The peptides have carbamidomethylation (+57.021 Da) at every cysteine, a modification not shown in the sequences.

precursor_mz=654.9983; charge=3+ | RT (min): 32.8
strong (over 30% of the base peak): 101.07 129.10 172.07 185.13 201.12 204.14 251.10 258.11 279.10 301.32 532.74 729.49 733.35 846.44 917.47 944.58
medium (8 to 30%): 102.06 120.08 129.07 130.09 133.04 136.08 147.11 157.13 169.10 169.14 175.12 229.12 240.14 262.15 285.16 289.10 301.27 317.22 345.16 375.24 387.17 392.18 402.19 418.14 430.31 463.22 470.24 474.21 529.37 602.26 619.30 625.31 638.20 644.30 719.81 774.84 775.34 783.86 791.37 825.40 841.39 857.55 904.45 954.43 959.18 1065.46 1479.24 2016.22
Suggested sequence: IACEQCQESGASLVLLGK
Reliability: 99%
Modifications: only the fixed ones; Precursor error: +9.2 ppm; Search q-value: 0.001; Source protein: Inhibin beta A chain (INHBA, P08476); Neutral mass: 1961.973 Da; Order taken from the database: I1-A2, C6-E8, G10-A11, S12-L13
Marked peaks: 101.07 [Imm-Q], 102.06 [Imm-E], 129.10 [y(1)-H2O+], 130.09 [y(1)-NH3+], 133.04 [Imm-C(cam)], 147.11 [y(1)+], 157.13 [a(2)+], 185.13 [b(2)+], 204.14 [y(2)+], 317.22 [y(3)+], 345.16 [b(3)+], 418.14 [int CEQ], 430.31 [y(4)+], 474.21 [b(4)+], 529.37 [y(5)+], 602.26 [b(5)+], 729.49 [y(7)+], 857.55 [y(9)+], 944.58 [y(10)+]

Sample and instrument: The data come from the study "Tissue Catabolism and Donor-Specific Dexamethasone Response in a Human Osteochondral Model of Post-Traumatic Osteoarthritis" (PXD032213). The sample was taken from Homo sapiens. Conditions of this sample: material: explant culture medium; clinical group: normal (Collins grade 0-1); treatment: mechanical injury + TNF-alpha/IL-6/sIL-6R; dose: 60% strain impact; 25 ng/mL TNF-alpha + 50 ng/mL IL-6 + 250 ng/mL sIL-6R; time: pooled medium days 3-21; medium: low-glucose phenol red-free DMEM. The digest was prepared with trypsin. Instrument: Q Exactive HF-X; fragmentation: HCD.